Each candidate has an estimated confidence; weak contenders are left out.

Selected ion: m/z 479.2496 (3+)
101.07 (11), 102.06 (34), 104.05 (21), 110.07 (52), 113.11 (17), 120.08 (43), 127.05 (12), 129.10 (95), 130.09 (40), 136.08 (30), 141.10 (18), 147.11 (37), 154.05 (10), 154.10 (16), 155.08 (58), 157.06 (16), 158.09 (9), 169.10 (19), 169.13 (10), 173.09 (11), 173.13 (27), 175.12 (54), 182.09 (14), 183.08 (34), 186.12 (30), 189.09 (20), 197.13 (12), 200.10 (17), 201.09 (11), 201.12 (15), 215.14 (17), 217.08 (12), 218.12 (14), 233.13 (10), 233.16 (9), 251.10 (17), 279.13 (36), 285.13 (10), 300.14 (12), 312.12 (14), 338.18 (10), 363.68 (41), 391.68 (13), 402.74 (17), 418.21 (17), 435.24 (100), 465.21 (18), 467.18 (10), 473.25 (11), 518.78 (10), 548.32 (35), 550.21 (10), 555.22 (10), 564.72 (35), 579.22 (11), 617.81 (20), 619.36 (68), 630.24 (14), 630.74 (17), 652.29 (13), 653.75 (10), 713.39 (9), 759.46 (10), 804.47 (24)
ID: QAEATMK(cam)ALPYR [highly likely]
PTMs: carbamidomethylation on K7 | Calculated mass: 1434.7289 Da | Precursor mass error: -1.4 ppm | Share of listed intensity explained: 37% | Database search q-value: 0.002 | Precursor neutral mass: 1434.727 Da | Residues the ladder does not order: Q1-A2, E3-A4, T5-M6
Assignments: 101.07: a1; 102.06: imm E; 104.05: imm M; 136.08: imm Y; 158.09: y1-NH3; 175.12: y1; 182.09: b2-H2O; 183.08: b2-NH3; 200.10: b2; 218.12: y3++; 312.12: b3-NH3; 338.18: y2; 402.74: y6++; 418.21: y3-NH3; 435.24: y3; 473.25: precursor-H2O+++; 518.78: y8++; 548.32: y4; 619.36: y5; 804.47: y6

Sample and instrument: Species: Salmo salar. Conditions of this sample: material: blood serum. The protease here was trypsin. The spectra come from Q Exactive, and fragmentation was by HCD.